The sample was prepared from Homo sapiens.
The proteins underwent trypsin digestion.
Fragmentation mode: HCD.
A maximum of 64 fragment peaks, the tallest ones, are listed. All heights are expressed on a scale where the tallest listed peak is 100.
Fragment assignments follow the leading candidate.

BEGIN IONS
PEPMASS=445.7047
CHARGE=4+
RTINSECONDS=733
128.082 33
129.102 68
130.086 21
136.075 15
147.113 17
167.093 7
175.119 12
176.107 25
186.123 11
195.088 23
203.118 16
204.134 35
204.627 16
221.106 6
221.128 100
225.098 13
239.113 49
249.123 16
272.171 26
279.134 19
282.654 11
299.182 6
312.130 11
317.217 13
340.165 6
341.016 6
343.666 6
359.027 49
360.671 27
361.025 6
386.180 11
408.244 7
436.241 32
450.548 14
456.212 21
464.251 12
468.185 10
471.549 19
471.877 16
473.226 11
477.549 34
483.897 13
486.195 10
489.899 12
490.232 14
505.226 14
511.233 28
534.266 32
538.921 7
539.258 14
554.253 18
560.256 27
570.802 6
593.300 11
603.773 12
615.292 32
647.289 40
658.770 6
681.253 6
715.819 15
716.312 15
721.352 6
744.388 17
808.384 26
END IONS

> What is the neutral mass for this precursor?
With 1.00728 as the proton mass, (m/z − 1.00728) × 4 = 1778.790 Da.

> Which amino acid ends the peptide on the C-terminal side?
It is lysine (K).

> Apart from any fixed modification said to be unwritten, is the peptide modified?
Yes, it is modified: oxidation on M13.

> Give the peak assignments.
221.128: a2, 129.102: y1-H2O, 647.289: y12++, 204.134: y2, 477.549: y13+++, 615.292: y12-CH4SO++, 511.233: y14+++, 560.256: y10++, 808.384: y7, 130.086: y1-NH3, 744.388: y7-CH4SO, 147.113: y1, 249.123: b2, 715.819: y13++, 317.217: y3, 464.251: y4, 603.773: y11++, 186.123: y2-H2O, 593.300: y5, 312.130: HSS internal, 386.180: FTH internal, 473.226: y8++, 721.352: y6, 658.770: b12++

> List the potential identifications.
1. TFTHSSSSHSQEM(ox)LGK: 99%

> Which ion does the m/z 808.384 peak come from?
You are looking at y7 at m/z 808.384, which corresponds to the last 7 residues (SQEMLGK), charge 1+.

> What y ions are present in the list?
y1, y2, y3, y4, y5, y6, y7, y8, y10, y11, y12, y13 and y14.